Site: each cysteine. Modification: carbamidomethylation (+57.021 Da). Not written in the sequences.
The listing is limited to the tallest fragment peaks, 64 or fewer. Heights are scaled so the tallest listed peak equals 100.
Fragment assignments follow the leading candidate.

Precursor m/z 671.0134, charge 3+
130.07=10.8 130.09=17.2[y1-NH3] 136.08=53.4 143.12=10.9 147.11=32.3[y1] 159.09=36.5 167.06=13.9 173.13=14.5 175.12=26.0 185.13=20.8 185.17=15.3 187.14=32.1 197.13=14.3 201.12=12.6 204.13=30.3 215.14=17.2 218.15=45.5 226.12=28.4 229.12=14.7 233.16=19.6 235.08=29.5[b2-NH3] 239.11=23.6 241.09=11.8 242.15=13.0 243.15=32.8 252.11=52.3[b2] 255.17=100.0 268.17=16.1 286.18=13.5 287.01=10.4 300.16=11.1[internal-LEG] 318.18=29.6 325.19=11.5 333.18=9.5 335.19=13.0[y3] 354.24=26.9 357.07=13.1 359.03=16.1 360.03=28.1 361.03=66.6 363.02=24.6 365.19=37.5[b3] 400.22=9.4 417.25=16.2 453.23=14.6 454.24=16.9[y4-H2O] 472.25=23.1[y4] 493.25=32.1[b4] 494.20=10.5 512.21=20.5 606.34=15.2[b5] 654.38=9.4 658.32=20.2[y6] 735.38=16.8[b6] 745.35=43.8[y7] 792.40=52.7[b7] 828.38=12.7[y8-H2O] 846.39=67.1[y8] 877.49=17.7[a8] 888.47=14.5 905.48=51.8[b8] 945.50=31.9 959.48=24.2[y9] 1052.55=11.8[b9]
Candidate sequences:
- NHLQLEGLFLTSGEHTSK | near certain, 99%
Modifications: none
Chemical formula: C88H139N25O29
Intensity explained: 38%
Cleavages seen: 14 of 17
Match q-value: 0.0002
Source protein: Apolipoprotein B (APOB, A0A3Q2HRX3)
Organism: Equus caballus
Observed mass: 2010.018 Da
Order not fixed by the main ion series: N1-H2, G13-E14, T16-S17

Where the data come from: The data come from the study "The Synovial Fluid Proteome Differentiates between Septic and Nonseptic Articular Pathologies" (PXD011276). The analysed material came from Equus caballus. Recorded for this sample: material: synovial fluid; health: osteochondrosis; extract: ProteoMiner low-abundance protein enrichment, on-bead tryptic digest. The peptides result from digestion with trypsin. Which instrument? Q Exactive.